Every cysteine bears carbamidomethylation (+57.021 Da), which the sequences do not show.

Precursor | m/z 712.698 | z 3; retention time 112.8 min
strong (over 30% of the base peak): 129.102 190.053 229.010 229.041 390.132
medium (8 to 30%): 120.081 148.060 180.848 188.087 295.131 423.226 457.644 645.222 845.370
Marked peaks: 120.081 immonium F, 148.060 y(1), 190.053 b(1), 295.131 y(2), 390.132 b(3), 423.226 y(3), 845.370 b(7)
First choice: (+42.01)-M(+15.99)EAVLNELVSVEDLLKFE, good
Mods: acetylation on the N-terminus and oxidation on M1; Chemical formula: C95H154N20O33S; Theoretical neutral mass: 2135.0708 Da; Matched intensity: 43%; Backbone bonds with an ion: 6 of 17; Protein: Mitochondrial fission 1 protein (FIS1, Q9Y3D6); Position in protein: 1-18; Protein's organism: Homo sapiens; Neutral mass: 2135.072 Da; Residues whose order the peaks leave open: E2-A3, V4-E7, L8-L15

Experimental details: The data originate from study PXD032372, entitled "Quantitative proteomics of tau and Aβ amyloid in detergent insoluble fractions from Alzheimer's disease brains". This one is from Homo sapiens. Recorded for this sample: material: frontal cortex; clinical group: Alzheimer's disease. Cleavage enzyme: Lys-N. The instrument in this experiment was Orbitrap Eclipse; ions were fragmented by HCD.